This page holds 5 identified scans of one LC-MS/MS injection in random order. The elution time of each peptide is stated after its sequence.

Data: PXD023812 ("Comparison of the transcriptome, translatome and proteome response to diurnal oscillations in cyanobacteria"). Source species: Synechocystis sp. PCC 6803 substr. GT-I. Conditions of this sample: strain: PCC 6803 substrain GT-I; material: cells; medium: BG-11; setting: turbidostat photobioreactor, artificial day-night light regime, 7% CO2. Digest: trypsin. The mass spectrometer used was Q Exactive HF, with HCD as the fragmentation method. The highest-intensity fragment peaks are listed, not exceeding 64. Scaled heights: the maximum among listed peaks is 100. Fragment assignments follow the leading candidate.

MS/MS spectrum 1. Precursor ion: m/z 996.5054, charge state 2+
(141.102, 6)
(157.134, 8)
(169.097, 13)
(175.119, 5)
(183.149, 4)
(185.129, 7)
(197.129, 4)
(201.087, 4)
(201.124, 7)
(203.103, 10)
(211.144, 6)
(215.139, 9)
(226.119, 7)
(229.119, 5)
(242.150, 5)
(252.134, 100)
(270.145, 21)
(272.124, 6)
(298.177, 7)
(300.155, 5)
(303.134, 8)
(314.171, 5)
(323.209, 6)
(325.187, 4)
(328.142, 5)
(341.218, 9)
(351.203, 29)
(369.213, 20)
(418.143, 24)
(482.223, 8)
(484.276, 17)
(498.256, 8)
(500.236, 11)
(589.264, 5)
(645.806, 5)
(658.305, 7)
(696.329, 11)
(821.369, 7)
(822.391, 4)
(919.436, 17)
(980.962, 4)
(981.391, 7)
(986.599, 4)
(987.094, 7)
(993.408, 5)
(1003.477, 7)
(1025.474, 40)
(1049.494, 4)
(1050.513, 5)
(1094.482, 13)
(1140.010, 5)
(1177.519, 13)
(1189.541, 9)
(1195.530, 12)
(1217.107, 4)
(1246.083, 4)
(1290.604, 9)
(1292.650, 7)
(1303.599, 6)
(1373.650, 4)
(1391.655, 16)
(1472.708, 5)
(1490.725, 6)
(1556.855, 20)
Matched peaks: 252.134 is int. PAT-H2O, 270.145 is int. PAT, 369.213 is y4-H2O, 484.276 is y5, 1391.655 is b13-H2O, 1094.482 is b10, 1177.519 is b11-H2O, 1195.530 is b11, 500.236 is b5, 1290.604 is b12-H2O, 215.139 is y2, 157.134 is a2, 482.223 is b5-H2O, 185.129 is b2, 821.369 is b8, 658.305 is b7, 981.391 is b9, 298.177 is y3-H2O, 1490.725 is b14-H2O, 300.155 is int. LEG, 314.171 is b3, 197.129 is y2-H2O
Likeliest peptide: ALEGESAYC(cam)LTITVPATVP (prob. 99%)
Elution time: 65.3 minutes

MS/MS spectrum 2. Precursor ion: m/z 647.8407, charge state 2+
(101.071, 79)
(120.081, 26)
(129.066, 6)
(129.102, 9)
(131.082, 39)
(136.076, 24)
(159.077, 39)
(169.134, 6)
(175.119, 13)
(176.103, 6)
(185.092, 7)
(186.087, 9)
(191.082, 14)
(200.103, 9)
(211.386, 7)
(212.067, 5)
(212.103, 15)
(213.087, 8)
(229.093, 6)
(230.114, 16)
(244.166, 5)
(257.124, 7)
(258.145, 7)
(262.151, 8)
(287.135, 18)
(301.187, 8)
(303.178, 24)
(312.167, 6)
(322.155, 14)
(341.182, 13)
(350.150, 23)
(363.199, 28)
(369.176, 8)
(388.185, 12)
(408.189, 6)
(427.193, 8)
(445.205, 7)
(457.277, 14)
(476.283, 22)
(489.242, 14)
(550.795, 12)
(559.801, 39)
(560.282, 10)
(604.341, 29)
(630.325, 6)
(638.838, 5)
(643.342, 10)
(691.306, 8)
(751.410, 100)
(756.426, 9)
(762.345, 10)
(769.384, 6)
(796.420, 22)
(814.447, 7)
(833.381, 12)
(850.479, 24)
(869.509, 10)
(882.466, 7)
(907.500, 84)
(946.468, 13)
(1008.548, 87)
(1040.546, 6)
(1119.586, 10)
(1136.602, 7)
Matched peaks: 751.410 is y6, 1008.548 is y9, 907.500 is y8, 101.071 is imm(Q), 131.082 is a2, 159.077 is b2, 559.801 is y10-H2O++, 604.341 is y5, 363.199 is y3, 120.081 is imm(F), 850.479 is y7, 476.283 is y4, 287.135 is b3, 230.114 is int. QT, 212.103 is int. QT-H2O, 175.119 is y1, 388.185 is b4, 1119.586 is y10-NH3, 200.103 is int. AQ, 262.151 is y2, 427.193 is b5-H2O, 445.205 is b5, 1136.602 is y10, 258.145 is int. TGV, 638.838 is prec-H2O++
Likeliest peptide: SAQTGVFQITSR (prob. 99%)
Likely also present: NNPVLIGEPGVGK, charge 2, m/z 647.36; its peaks: 229.093 is b2, 457.277 is y5, 643.342 is y7, 756.426 is y8, 869.509 is y9
Elution time: 36.8 minutes

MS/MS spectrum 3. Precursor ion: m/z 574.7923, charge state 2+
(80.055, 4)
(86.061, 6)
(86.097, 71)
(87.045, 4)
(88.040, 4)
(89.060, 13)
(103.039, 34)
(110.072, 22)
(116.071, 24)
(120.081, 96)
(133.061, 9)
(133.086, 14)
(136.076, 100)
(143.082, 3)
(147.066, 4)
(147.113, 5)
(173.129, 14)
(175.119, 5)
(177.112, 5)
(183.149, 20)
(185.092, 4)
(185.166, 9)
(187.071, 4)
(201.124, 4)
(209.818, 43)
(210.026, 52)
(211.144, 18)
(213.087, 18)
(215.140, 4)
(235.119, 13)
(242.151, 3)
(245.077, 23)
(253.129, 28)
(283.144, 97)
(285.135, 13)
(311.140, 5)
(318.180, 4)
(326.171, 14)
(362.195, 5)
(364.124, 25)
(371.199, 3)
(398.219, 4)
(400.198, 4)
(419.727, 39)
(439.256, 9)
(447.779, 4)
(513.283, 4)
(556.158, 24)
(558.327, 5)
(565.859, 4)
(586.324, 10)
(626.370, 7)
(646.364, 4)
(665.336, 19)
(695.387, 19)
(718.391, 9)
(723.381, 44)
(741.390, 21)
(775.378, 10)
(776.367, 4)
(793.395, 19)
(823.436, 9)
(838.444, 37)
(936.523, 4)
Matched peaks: 136.076 is imm(Y), 283.144 is a2, 120.081 is imm(F), 86.097 is imm(L/I), 723.381 is y6-H2O, 419.727 is y7++, 838.444 is y7, 253.129 is y2, 116.071 is y1, 110.072 is imm(H), 741.390 is y6, 213.087 is int. PD, 326.171 is int. PDL, 235.119 is y2-H2O, 285.135 is int. FH, 586.324 is int. PDLLF, 439.256 is int. PDLL, 626.370 is y5, 311.140 is b2, 362.195 is y6-H2O++, 88.040 is imm(D), 400.198 is y3, 398.219 is int. LFH, 513.283 is y4, 185.092 is int. PD-CO, 371.199 is y6++
Likeliest peptide: FYPDLLFHP (prob. 99%)
Elution time: 60.6 minutes

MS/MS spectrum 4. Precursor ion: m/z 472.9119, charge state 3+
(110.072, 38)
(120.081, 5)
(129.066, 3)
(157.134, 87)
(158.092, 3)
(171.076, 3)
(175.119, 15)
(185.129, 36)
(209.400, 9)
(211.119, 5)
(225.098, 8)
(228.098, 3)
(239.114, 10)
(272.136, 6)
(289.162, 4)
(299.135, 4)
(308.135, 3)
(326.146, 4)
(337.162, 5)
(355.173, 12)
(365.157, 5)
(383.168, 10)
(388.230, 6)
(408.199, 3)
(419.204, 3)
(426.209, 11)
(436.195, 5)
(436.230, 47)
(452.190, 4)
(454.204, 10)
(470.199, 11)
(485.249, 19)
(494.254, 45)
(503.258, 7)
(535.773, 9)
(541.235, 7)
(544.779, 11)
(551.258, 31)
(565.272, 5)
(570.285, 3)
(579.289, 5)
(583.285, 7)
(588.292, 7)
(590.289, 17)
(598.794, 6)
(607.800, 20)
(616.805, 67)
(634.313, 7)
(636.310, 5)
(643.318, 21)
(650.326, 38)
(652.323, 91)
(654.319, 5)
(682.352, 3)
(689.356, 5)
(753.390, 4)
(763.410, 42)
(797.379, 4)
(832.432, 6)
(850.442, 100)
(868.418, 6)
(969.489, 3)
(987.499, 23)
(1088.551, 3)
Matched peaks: 850.442 is y7, 652.323 is y12++, 157.134 is a2, 616.805 is y11++, 436.230 is y3, 494.254 is y8++, 763.410 is y6, 110.072 is imm(H), 650.326 is y5, 185.129 is b2, 551.258 is y4, 987.499 is y8, 643.318 is y12-H2O++, 607.800 is y11-H2O++, 485.249 is y8-H2O++, 175.119 is y1, 544.779 is y9++, 383.168 is int. GSTH, 239.114 is int. TH, 535.773 is y9-H2O++, 225.098 is int. HS, 588.292 is y10++, 272.136 is y2-NH3, 832.432 is y7-H2O, 120.081 is imm(F), 654.319 is b7, 211.119 is int. TH-CO, 636.310 is b7-H2O, 579.289 is y10-H2O++, 289.162 is y2, 326.146 is int. STH, 969.489 is y8-H2O, 1088.551 is y9, 308.135 is int. STH-H2O, 158.092 is y1-NH3, 129.066 is int. AG, 419.204 is y3-NH3
Likeliest peptide: LAGSTHSLVDFNR (prob. 99%)
Elution time: 32.4 minutes

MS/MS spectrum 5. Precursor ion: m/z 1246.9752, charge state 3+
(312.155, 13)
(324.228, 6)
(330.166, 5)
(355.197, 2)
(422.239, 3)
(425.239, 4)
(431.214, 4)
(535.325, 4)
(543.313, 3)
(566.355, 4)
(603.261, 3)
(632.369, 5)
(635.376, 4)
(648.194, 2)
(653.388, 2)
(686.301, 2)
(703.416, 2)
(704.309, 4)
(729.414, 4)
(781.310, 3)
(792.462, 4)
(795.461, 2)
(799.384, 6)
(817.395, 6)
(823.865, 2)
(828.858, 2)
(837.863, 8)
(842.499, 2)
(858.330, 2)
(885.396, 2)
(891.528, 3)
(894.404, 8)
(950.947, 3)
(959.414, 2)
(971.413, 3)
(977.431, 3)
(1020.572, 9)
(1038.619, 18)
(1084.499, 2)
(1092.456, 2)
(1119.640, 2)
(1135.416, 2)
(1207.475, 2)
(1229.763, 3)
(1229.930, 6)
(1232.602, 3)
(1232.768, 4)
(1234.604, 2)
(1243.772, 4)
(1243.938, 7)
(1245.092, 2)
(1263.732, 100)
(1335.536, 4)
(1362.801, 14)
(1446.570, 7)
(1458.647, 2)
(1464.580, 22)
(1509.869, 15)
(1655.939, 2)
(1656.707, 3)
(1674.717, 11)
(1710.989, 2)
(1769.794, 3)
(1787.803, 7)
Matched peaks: 1263.732 is y12, 1464.580 is b13, 1038.619 is y10, 1509.869 is y14, 1362.801 is y13, 312.155 is b3-H2O, 1674.717 is b15, 1446.570 is b13-H2O, 1787.803 is b16, 817.395 is b8, 799.384 is b8-H2O, 324.228 is int. PII, 632.369 is y12++, 330.166 is b3, 535.325 is int. PQPVI, 566.355 is int. PIILE, 704.309 is b7, 431.214 is b4, 1335.536 is b12, 729.414 is y7, 543.313 is y5, 977.431 is b9, 1656.707 is b15-H2O, 422.239 is int. VPQP, 603.261 is b6, 1769.794 is b16-H2O, 686.301 is b7-H2O, 1207.475 is b11, 1092.456 is b10, 355.197 is y3-H2O, 842.499 is y8, 653.388 is int. PIILES, 959.414 is b9-H2O
Likeliest peptide: DTLTGDTLC(cam)DDQEPIILESLFVPQPVISVAVEPK (prob. 99%)
Elution time: 82.7 minutes